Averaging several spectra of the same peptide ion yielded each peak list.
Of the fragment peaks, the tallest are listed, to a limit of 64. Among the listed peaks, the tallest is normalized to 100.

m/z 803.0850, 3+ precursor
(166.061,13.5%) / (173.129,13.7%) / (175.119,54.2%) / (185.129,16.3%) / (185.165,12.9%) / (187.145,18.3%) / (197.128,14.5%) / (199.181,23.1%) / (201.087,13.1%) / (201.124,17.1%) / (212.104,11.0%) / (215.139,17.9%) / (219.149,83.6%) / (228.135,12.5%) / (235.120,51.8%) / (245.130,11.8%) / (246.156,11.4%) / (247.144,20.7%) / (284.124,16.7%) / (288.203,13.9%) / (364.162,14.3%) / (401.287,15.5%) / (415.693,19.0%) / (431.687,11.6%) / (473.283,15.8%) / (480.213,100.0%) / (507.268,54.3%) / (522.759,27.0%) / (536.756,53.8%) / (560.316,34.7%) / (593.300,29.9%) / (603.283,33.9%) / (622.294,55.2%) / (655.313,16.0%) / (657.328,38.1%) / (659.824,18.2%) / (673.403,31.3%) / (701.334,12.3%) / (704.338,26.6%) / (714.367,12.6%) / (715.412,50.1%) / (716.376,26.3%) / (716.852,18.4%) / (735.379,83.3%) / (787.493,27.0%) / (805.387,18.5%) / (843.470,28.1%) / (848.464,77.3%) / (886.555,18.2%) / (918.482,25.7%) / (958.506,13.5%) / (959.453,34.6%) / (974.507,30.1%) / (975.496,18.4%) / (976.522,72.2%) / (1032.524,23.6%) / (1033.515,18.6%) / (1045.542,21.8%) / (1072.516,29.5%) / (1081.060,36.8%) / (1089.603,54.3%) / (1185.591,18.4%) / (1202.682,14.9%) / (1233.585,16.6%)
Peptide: FVPHELSHEEILQLIDNFAR
Chance of being right: 0.99
Other possibilities: -
Molecular formula: C110H167N29O32
Taxon: Escherichia coli
Order taken from the database: F1-V2, H4-E10, N17-F18
Assigned peaks: 175.119 [y1], 246.156 [y2], 507.268 [y4], 622.294 [y5], 735.379 [y6], 848.464 [y7], 976.522 [y8], 1089.603 [y9], 1202.682 [y10], 1032.524 [y17++], 1081.060 [y18++], 247.144 [b2], 603.283 [b10++], 659.824 [b11++], 958.506 [y8-H2O], 219.149 [a2], 173.129 [int(LS-CO)], 197.128 [int(VP)], 201.124 [int(LS)], 235.120 [int(PH)], 364.162 [int(PHE)], 701.334 [int(PHELSH)]

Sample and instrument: Derived from Escherichia coli. Acquired with HCD fragmentation.